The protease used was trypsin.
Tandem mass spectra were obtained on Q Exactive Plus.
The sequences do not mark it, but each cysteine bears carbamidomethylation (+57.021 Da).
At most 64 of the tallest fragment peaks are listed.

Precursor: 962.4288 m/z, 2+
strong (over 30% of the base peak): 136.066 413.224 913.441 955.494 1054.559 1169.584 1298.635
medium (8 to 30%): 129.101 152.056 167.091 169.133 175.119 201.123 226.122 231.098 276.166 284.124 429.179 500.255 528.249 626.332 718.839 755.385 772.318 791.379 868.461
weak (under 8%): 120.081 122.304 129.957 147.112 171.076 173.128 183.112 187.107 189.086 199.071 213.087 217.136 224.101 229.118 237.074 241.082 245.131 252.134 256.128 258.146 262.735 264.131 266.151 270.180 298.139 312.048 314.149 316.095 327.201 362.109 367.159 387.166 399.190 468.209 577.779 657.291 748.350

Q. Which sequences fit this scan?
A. LMS[Phospho]DVEDVSLENVHTR
Estimated probability: 99%

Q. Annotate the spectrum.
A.
m/z 173.128: internal-SL-CO
m/z 175.119: y_1
m/z 183.112: internal-SL-H2O
m/z 187.107: internal-VS
m/z 201.123: internal-SL
m/z 217.136: a_2
m/z 229.118: internal-VE
m/z 245.131: b_2
m/z 276.166: y_2
m/z 314.149: b_3-H3PO4
m/z 413.224: y_3
m/z 429.179: b_4-H3PO4
m/z 528.249: b_5-H3PO4
m/z 626.332: y_5
m/z 657.291: b_6-H3PO4
m/z 748.350: y_13-NH3 2+
m/z 772.318: b_7-H3PO4
m/z 791.379: y_14-H3PO4 2+
m/z 868.461: y_7
m/z 913.441: precursor-H3PO4 2+
m/z 955.494: y_8
m/z 1054.559: y_9
m/z 1169.584: y_10
m/z 1298.635: y_11

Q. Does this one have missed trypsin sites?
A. There are none.